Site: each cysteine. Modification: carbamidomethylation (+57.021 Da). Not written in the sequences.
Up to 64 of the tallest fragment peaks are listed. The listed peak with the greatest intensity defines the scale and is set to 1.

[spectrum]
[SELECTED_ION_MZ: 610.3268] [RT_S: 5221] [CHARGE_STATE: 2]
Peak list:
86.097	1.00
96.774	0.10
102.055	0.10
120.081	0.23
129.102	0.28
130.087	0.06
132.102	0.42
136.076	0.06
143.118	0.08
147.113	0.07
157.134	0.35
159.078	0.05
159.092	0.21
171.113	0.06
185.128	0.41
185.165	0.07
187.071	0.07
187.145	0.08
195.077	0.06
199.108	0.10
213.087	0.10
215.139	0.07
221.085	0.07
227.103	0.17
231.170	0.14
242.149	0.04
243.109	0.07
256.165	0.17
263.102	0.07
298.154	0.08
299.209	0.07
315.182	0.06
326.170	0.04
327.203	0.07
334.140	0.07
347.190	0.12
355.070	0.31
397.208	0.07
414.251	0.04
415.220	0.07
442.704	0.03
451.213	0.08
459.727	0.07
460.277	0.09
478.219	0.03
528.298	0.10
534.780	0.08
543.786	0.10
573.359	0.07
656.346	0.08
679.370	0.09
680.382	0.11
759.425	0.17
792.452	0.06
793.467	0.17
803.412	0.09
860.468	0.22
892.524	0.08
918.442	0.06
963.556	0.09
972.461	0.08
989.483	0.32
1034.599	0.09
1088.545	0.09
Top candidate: WKVNQFDAVI
Assignment confidence: secure, 99%
Other possibilities: none found
Explained intensity: 39% | Cleavages seen: 8 of 9 | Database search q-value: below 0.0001 | Species: Bacillus subtilis | Observed mass: 1218.639 Da
Annotated peaks:
86.097 imm L/I
120.081 imm F
132.102 y1
159.092 imm W
231.170 y2
298.154 b2-NH3
315.182 b2
334.140 int(FDA)
414.251 b3
451.213 b7-NH3++
459.727 b7++
528.298 b4
656.346 b5
803.412 b6
918.442 b7
972.461 b8-NH3
989.483 b8
1088.545 b9

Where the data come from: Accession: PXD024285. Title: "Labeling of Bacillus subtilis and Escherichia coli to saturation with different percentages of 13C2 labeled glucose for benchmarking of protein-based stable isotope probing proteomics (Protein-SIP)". Species listed for the study: Escherichia coli and Bacillus subtilis subsp. subtilis 6051-HGW. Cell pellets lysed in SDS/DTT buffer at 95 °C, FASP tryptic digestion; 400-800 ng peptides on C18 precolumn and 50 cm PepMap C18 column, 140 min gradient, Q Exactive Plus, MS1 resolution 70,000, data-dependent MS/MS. Sample details: strain: ATCC 6051; material: cells; medium: Bacillus minimal medium with glucose; treatment: glucose-2-13C labeling; dose: 0% 13C2 glucose (natural abundance). The protease used was trypsin. Tandem mass spectra were obtained on Q Exactive Plus by means of HCD fragmentation.